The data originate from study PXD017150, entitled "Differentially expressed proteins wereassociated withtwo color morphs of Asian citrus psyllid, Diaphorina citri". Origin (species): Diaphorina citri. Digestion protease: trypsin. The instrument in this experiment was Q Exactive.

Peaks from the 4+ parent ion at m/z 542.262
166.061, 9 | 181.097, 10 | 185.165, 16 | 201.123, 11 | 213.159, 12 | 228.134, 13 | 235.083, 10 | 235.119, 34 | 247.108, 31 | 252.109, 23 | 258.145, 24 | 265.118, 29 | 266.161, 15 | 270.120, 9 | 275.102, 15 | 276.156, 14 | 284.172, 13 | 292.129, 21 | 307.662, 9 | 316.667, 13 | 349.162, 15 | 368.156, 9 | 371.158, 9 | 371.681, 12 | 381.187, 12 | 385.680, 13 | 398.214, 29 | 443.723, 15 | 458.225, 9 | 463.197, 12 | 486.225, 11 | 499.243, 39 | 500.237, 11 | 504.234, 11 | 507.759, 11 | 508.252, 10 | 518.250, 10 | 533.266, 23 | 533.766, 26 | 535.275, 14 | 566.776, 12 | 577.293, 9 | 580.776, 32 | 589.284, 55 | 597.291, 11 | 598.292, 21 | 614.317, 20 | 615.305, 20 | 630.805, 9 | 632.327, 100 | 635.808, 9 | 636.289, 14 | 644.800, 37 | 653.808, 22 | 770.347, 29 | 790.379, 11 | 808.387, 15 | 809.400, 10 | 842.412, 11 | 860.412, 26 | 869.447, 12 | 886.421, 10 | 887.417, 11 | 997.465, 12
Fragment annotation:
284.172: y2
398.214: y3
535.275: y4
632.327: y5
316.667: y5++
860.412: y7
887.417: b7
508.252: b8++
653.808: b10++
266.161: y2-H2O
381.187: y3-NH3
518.250: y4-NH3
615.305: y5-NH3
486.225: y8-NH3++
275.102: b2-H2O
770.347: b6-H2O
385.680: b6-H2O++
997.465: b8-H2O
499.243: b8-H2O++
580.776: b9-H2O++
644.800: b10-H2O++
265.118: a2
228.134: internal VQ
235.119: internal PH
252.109: internal HN
292.129: internal QY
349.162: internal PHN
368.156: internal TEH
Rank 1: EYKTEHVQYQPMPHNHK
Reliability: probable
Also possible: none in contention
PTMs: none
Molecular formula: C96H140N28O28S
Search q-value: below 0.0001
Protein: L-glutamate gamma-semialdehyde dehydrogenase (LOC103514504, A0A3Q0J968)
Precursor neutral mass: 2165.019 Da